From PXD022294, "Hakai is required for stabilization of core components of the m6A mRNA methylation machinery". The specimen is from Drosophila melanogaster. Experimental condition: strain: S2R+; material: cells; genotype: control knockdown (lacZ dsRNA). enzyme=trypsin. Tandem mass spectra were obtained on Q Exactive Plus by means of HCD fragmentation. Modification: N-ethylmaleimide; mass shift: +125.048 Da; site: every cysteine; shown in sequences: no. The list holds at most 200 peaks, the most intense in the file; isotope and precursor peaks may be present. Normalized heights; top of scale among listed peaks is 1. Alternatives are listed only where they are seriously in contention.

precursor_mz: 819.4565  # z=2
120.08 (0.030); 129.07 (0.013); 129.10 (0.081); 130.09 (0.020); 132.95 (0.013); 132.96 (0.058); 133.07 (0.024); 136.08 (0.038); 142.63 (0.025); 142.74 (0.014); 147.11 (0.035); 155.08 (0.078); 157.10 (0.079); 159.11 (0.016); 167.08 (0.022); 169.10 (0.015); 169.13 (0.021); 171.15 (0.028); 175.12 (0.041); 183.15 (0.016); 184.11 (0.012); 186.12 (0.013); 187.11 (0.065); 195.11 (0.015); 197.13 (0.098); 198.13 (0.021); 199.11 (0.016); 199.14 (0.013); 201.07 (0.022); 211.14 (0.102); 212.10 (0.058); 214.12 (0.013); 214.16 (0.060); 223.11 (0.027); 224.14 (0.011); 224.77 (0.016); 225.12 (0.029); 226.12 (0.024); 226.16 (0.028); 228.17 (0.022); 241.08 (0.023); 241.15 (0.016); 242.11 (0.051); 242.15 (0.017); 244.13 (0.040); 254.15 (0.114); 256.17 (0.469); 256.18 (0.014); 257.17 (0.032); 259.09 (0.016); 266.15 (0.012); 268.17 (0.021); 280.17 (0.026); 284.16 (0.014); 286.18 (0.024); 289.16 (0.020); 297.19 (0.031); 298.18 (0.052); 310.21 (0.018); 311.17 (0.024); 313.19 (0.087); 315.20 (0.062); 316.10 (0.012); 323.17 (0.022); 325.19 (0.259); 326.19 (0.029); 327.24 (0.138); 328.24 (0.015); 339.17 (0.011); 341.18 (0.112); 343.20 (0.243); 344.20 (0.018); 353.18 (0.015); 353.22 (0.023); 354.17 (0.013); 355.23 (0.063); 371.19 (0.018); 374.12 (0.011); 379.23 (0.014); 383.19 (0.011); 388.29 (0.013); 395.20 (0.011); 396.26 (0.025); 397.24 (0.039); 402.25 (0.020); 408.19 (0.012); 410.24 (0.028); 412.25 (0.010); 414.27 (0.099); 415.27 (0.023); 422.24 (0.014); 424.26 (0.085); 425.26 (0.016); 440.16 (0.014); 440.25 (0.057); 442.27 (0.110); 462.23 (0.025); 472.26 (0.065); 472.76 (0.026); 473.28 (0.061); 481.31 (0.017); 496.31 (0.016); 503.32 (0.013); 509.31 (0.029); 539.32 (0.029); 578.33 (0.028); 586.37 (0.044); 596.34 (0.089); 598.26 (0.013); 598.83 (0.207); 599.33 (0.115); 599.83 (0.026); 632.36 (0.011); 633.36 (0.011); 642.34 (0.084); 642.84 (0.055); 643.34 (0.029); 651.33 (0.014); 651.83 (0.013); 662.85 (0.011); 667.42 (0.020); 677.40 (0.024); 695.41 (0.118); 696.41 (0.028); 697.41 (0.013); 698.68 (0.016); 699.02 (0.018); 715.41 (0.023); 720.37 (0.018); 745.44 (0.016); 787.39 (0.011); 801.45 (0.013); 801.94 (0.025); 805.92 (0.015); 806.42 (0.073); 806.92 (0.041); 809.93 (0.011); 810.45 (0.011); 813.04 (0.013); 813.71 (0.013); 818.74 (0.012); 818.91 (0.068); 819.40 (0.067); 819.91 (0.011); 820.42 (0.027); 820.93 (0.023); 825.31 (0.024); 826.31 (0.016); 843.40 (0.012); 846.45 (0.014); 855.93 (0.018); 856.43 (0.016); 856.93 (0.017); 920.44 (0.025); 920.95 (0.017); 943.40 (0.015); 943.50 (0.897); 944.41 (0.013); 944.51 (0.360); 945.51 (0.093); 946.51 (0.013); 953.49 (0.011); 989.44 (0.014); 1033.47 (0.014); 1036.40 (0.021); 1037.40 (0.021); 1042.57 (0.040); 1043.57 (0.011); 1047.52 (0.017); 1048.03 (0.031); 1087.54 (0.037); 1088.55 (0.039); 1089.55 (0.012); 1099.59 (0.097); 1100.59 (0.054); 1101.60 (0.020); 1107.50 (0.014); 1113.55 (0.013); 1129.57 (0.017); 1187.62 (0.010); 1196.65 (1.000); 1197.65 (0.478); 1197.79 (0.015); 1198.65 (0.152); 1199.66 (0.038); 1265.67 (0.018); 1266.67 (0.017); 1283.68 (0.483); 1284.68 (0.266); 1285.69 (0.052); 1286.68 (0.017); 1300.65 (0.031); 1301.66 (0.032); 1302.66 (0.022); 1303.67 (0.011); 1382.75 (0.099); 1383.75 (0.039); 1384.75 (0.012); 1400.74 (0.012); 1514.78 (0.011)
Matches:
1. VGVVSPGVPMEIALNR [0.99]
Elemental formula: C72H124N20O21S; Theoretical neutral mass: 1636.8971 Da; Matched intensity: 71%; Bonds covered: 14 of 15; Precursor neutral mass: 1636.898 Da; Residues the ladder does not order: V1-G2
Assignments: 129.10 a2, 155.08 internal-PG, 157.10 b2, 159.11 internal-VS-28, 169.10 internal-VS-18, 169.13 internal-VP-28, 171.15 internal-VV-28, 175.12 y1, 187.11 internal-VS, 197.13 internal-VP, 198.13 internal-VP M+1, 199.14 internal-VV, 228.17 a3, 242.11 internal-SPG, 254.15 internal-PGV, 256.17 b3, 257.17 b3 M+1, 266.15 internal-VSP-18, 268.17 internal-VVS-18, 284.16 internal-VSP, 286.18 internal-VVS, 289.16 y2, 327.24 a4, 328.24 a4 M+1, 341.18 internal-VSPG, 343.20 internal-GVVS, 344.20 internal-GVVS M+1, 355.23 b4, 402.25 y3, 412.25 internal-IALN, 414.27 a5, 415.27 a5 M+1, 424.26 b5-18, 425.26 b5-18 M+1, 442.27 b5, 472.26 y8(2+), 472.76 y8(2+) M+1, 473.28 y4, 539.32 b6, 578.33 b7-18, 586.37 y5, 596.34 b7, 598.83 y11(2+), 599.33 y11(2+) M+1, 599.83 y11(2+) M+2, 642.34 y12(2+), 642.84 y12(2+) M+1, 643.34 y12(2+) M+2, 667.42 a8, 677.40 b8-18, 695.41 b8, 696.41 b8 M+1, 697.41 b8 M+2, 715.41 y6, 810.45 precursor-18(2+), 846.45 y7, 943.50 y8, 944.51 y8 M+1, 945.51 y8 M+2, 946.51 y8 M+3, 1042.57 y9, 1043.57 y9 M+1, 1099.59 y10, 1100.59 y10 M+1, 1101.60 y10 M+2, 1196.65 y11, 1197.65 y11 M+1, 1198.65 y11 M+2, 1199.66 y11 M+3, 1265.67 y12-18, 1266.67 y12-18 M+1, 1283.68 y12, 1284.68 y12 M+1, 1285.69 y12 M+2, 1286.68 y12 M+3, 1382.75 y13, 1383.75 y13 M+1, 1384.75 y13 M+2
Likely also present: QLEEDCPNVNVNCLEDKIK, charge 3, m/z 818.38; its peaks: 147.11 y1, 242.15 b2, 371.19 b3, 388.29 y3, 503.32 y4, 632.36 y5, 745.44 y6, 1300.65 y10